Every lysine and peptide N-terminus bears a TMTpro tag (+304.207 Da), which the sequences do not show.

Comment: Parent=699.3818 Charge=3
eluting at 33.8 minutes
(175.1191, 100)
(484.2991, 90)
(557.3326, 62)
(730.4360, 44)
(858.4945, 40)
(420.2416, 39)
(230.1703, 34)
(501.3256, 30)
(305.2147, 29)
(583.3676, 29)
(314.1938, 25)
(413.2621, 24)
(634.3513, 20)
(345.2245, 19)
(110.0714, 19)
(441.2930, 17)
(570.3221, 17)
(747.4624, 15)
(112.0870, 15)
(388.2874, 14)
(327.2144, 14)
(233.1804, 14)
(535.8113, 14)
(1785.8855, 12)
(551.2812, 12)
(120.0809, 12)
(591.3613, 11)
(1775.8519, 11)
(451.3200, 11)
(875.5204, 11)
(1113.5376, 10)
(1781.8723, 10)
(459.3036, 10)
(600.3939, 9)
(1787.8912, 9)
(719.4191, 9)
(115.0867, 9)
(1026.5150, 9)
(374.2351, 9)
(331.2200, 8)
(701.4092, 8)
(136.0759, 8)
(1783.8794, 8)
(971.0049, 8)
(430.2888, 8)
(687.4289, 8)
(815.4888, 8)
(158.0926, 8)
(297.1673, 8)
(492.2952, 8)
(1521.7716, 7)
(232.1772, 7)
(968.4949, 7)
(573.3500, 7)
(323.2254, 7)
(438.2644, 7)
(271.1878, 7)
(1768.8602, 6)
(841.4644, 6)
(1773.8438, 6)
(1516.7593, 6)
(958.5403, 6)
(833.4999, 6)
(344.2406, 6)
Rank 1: DMKSC[Trioxidation]QFVAVRR (probable, 90%)
PTMs: trioxidation on C5 | Precursor error: +3.4 ppm | Explained intensity: 58% | Bonds covered: 11 of 11 | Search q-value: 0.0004 | Organism: Homo sapiens | Measured neutral mass: 2095.124 Da
Fragment ions:
(175.1191, 100) (y1)
(484.2991, 90) (y4-NH3)
(557.3326, 62) (?)
(730.4360, 44) (y6-NH3)
(858.4945, 40) (y7-NH3)
(420.2416, 39) (b1)
(230.1703, 34) (?)
(501.3256, 30) (y4)
(305.2147, 29) (whole tag)
(583.3676, 29) (y5-NH3)
(314.1938, 25) (y2-NH3)
(413.2621, 24) (y3-NH3)
(634.3513, 20) (?)
(345.2245, 19) (?)
(110.0714, 19) (?)
(441.2930, 17) (?)
(570.3221, 17) (?)
(747.4624, 15) (y6)
(112.0870, 15) (R-NH3 immonium)
(388.2874, 14) (?)
(327.2144, 14) (AVR internal)
(233.1804, 14) (?)
(535.8113, 14) (b4++)
(1785.8855, 12) (?)
(551.2812, 12) (b2)
(120.0809, 12) (F immonium)
(591.3613, 11) (?)
(1775.8519, 11) (?)
(451.3200, 11) (?)
(875.5204, 11) (y7)
(1113.5376, 10) (y9)
(1781.8723, 10) (?)
(459.3036, 10) (?)
(600.3939, 9) (y5)
(1787.8912, 9) (?)
(719.4191, 9) (?)
(115.0867, 9) (?)
(1026.5150, 9) (y8)
(374.2351, 9) (y6++)
(331.2200, 8) (y2)
(701.4092, 8) (?)
(136.0759, 8) (?)
(1783.8794, 8) (?)
(971.0049, 8) (?)
(430.2888, 8) (y3)
(687.4289, 8) (?)
(815.4888, 8) (?)
(158.0926, 8) (y1-NH3)
(297.1673, 8) (?)
(492.2952, 8) (b3++)
(1521.7716, 7) (?)
(232.1772, 7) (?)
(968.4949, 7) (?)
(573.3500, 7) (?)
(323.2254, 7) (?)
(438.2644, 7) (y7++)
(271.1878, 7) (?)
(1768.8602, 6) (?)
(841.4644, 6) (?)
(1773.8438, 6) (?)
(1516.7593, 6) (?)
(958.5403, 6) (?)
(833.4999, 6) (?)
(344.2406, 6) (?)

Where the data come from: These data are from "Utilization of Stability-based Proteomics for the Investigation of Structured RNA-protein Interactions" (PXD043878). Source species: Homo sapiens. The sample: strain: LNCaP; material: nuclear lysate. Digestion protease: trypsin. The peptide ions were fragmented by HCD; the mass spectrometer was Orbitrap Exploris 480.